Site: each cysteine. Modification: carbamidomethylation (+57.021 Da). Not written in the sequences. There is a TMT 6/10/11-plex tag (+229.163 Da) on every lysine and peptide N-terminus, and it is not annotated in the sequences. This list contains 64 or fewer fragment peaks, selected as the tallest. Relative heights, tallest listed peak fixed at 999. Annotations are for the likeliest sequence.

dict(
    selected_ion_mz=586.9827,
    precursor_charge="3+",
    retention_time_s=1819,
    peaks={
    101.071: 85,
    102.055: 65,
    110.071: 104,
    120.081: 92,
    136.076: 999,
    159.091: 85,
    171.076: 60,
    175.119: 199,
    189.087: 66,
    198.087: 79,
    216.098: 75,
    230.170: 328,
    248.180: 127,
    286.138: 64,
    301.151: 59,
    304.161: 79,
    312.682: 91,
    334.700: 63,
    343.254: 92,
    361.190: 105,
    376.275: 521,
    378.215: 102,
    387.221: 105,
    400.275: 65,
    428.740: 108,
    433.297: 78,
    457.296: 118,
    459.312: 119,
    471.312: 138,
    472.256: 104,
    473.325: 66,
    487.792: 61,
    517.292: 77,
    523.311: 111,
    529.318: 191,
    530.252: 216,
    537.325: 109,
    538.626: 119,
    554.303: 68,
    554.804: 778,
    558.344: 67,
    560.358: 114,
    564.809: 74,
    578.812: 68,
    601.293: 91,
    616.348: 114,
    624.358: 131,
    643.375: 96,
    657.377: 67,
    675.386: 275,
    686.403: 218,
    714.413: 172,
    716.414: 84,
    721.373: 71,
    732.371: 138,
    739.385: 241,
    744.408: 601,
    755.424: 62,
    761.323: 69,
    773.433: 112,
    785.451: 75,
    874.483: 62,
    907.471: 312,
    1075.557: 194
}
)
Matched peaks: 376.275 y1 +K, 523.311 y2 +M(+15.99), 624.358 y3 +T, 312.682 y3++, 739.385 y4 +D, 400.275 b2 +GL, 529.318 b3 +E, 616.348 b4 +S, 744.408 b5 +Q, 907.471 b6 +Y, 459.312 y2-CH4SO, 560.358 y3-CH4SO, 675.386 y4-CH4SO, 721.373 y4-H2O, 361.190 y4-H2O++, 716.414 a5, 101.071 imm. Q, 102.055 imm. E, 136.076 imm. Y, 230.170 intact tag
Likeliest peptide: GLESQYIDTM(+15.99)K (very strong)
Mods: oxidation on M10; Formula: C71[13C]8H129N15[15N]2O25S; Error: -0.7 ppm; Matched intensity: 48%; Bond coverage: 9 of 10; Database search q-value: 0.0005

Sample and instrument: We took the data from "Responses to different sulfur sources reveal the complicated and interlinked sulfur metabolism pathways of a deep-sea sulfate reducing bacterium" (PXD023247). Species sampled: Oceanidesulfovibrio marinus. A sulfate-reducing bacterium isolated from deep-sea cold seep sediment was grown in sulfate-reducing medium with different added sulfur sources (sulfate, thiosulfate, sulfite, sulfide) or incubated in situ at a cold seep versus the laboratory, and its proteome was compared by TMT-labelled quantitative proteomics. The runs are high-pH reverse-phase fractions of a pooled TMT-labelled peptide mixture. The sample: run type: fraction series; strain: CS1; material: cells. enzyme=trypsin. Tandem mass spectra were obtained on Q Exactive Plus by means of HCD fragmentation.